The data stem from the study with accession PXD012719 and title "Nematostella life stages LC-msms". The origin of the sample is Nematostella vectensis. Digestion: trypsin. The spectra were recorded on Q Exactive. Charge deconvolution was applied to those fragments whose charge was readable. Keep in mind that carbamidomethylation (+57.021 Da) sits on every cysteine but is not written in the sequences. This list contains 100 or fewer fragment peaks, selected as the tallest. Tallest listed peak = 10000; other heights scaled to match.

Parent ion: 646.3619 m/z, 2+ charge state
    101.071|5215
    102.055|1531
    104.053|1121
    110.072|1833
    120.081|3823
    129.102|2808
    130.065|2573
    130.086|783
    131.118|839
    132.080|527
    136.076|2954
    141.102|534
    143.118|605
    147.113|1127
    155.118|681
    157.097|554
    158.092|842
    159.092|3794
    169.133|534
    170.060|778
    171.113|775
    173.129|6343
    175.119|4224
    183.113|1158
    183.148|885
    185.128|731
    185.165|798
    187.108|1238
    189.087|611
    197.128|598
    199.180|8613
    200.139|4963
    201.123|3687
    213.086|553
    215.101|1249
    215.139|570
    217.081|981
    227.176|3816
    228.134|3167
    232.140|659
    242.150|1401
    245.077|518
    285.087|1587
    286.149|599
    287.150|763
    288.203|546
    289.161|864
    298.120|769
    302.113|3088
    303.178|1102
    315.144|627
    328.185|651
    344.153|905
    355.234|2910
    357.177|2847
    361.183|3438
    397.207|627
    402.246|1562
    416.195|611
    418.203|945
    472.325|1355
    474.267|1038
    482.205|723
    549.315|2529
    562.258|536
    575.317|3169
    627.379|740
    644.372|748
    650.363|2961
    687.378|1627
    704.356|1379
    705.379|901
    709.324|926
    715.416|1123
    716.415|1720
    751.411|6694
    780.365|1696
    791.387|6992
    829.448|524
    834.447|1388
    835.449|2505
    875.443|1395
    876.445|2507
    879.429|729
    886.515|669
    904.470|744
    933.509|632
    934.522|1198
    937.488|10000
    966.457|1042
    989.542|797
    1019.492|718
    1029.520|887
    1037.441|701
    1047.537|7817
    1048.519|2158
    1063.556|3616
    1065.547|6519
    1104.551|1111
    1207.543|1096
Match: IIQWTTFVQR
Assignment confidence: 0.99
Elemental formula: C61H94N16O15
Calculated monoisotopic mass: 1290.7085 Da
Backbone bonds with an ion: 8 of 9
Residues the ladder does not order: none
Peak assignments:
Imm-Q	101.071
Imm-F	120.081
y1-NH3	158.092
Imm-W	159.092
y1	175.119
a2	199.180
b2	227.176
y2-NH3	286.149
y2	303.178
b3	355.234
y3	402.246
internal-QWT	416.195
y4	549.315
y5	650.363
y6	751.411
y7	937.488
b8	989.542
y8-H2O	1047.537
y8-NH3	1048.519
y8	1065.547